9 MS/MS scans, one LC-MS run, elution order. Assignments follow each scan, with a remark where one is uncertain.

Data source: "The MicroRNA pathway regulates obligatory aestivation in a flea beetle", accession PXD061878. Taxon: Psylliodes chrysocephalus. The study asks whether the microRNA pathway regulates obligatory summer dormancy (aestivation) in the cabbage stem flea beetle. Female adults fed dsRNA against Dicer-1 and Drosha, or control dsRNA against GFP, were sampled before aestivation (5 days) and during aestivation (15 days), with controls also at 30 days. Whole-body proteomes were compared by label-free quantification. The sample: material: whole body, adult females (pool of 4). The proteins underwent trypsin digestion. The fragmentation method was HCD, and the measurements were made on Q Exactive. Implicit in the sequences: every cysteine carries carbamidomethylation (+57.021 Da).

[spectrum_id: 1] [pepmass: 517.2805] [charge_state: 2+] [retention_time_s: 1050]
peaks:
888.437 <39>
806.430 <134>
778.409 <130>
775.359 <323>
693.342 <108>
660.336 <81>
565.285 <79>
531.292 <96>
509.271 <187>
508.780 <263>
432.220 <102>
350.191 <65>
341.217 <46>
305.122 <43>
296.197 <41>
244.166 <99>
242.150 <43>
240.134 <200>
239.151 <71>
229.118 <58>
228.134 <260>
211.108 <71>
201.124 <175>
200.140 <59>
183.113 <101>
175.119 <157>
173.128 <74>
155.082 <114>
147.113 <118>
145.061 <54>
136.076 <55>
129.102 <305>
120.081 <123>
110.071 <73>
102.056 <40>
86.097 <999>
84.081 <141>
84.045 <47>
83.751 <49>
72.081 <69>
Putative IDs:
- LNITTEQSK, probability 50%
Observed mass: 1032.546 Da
Assignments:
ion	m/z
y_1	147.113
y_6	693.342
y_7	806.430
b_2	228.134
b_3	341.217
y_1-H2O	129.102
b_2-NH3	211.108
a_2	200.140
imm. E-H2O	84.045
imm. K-NH3	84.081
imm. L/I	86.097
imm. E	102.056

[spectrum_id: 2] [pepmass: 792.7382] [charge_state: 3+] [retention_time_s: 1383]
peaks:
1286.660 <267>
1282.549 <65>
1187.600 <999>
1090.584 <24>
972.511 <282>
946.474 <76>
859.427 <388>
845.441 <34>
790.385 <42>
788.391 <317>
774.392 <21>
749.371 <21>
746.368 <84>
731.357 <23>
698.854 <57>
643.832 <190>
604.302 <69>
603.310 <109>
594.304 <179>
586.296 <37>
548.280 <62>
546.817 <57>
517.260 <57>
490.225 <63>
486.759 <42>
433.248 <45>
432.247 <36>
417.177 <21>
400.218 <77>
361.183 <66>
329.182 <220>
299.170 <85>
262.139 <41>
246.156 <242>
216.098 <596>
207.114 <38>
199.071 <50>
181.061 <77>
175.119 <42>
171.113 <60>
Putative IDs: not identified
Observed mass: 2375.193 Da
Part of the spectrum fits: VAQPGSVTVAASPSEGK, 2+, precursor 792.92. Ions: b_2 171.113, b_3 299.170, y_5 517.260, y_8 746.368, y_9 845.441, y_14 1286.660

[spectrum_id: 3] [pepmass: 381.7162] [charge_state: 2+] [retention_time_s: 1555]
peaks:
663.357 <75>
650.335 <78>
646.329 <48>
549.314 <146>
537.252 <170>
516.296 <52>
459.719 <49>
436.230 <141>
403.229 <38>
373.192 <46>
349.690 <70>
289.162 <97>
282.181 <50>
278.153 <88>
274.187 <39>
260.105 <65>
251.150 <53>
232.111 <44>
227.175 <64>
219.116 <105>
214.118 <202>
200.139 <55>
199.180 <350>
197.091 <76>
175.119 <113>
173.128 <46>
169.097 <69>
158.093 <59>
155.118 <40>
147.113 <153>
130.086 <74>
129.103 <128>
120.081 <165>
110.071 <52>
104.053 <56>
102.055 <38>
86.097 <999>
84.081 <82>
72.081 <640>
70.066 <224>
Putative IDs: unidentified
Observed mass: 761.418 Da

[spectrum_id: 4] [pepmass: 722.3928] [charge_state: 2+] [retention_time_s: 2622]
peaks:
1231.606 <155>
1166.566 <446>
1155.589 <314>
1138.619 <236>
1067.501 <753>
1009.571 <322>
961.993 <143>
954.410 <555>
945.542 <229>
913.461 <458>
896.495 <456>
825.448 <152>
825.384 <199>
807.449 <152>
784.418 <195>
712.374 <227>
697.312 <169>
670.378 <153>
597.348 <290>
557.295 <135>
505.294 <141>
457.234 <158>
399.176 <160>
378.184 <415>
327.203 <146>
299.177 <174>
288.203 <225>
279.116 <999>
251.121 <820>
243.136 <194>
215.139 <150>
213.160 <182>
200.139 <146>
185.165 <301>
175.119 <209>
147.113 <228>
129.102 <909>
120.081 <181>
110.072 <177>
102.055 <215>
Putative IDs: unidentified
Observed mass: 1442.771 Da

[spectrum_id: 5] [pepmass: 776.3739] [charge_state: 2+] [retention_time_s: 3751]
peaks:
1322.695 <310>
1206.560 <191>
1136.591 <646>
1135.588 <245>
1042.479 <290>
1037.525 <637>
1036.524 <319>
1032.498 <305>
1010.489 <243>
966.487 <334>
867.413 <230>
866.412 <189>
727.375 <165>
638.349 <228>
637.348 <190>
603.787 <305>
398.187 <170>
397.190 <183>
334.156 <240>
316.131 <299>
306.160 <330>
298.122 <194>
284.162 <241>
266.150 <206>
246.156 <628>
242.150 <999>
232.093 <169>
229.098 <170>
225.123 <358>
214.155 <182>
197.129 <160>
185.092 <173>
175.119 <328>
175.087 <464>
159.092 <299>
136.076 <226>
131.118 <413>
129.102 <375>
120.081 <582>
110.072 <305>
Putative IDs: none found
Observed mass: 1550.733 Da

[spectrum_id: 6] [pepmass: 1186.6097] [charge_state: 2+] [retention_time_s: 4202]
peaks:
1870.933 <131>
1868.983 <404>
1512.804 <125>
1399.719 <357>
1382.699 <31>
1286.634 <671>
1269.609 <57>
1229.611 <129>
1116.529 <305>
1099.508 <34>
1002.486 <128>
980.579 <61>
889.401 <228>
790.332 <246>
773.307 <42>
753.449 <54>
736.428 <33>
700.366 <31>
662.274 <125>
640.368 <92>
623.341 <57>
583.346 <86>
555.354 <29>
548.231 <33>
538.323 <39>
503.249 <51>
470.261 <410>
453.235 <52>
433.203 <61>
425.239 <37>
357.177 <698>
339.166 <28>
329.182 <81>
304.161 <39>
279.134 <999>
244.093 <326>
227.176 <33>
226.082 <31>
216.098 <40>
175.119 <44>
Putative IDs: no reliable match
Observed mass: 2371.205 Da

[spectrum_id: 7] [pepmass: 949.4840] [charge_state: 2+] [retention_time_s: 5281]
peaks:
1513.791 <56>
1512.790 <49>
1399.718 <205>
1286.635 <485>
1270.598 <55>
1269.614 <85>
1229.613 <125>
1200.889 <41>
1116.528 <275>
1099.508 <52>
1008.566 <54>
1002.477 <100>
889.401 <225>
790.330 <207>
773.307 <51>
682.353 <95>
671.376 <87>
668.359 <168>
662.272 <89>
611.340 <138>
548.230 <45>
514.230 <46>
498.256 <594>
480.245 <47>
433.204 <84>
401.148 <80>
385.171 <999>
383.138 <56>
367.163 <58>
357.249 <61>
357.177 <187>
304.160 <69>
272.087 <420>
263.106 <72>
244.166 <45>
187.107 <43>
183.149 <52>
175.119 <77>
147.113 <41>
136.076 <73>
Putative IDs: unknown
Observed mass: 1896.953 Da

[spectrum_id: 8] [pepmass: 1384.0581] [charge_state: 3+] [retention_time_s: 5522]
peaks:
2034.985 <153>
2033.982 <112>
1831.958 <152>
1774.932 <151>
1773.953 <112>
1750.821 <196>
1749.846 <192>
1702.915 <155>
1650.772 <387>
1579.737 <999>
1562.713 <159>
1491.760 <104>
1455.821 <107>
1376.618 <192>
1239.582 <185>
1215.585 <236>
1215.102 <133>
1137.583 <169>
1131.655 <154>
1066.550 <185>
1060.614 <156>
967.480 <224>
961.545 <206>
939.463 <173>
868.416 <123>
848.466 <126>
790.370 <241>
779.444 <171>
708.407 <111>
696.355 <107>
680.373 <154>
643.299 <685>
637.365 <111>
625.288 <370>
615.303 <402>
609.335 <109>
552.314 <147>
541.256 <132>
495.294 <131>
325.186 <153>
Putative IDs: unassigned
Observed mass: 4149.152 Da

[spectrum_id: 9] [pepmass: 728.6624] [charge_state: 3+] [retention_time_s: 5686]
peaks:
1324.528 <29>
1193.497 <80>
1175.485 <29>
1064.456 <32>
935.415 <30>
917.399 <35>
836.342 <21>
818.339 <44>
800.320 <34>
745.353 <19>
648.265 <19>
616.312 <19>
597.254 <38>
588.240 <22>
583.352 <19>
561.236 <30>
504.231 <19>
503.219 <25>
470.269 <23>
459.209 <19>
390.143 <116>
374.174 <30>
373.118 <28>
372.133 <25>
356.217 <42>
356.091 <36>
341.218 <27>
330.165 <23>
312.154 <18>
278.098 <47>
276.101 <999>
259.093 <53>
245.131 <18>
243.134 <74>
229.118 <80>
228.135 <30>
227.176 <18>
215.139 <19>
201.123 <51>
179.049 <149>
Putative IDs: unassigned
Observed mass: 2182.965 Da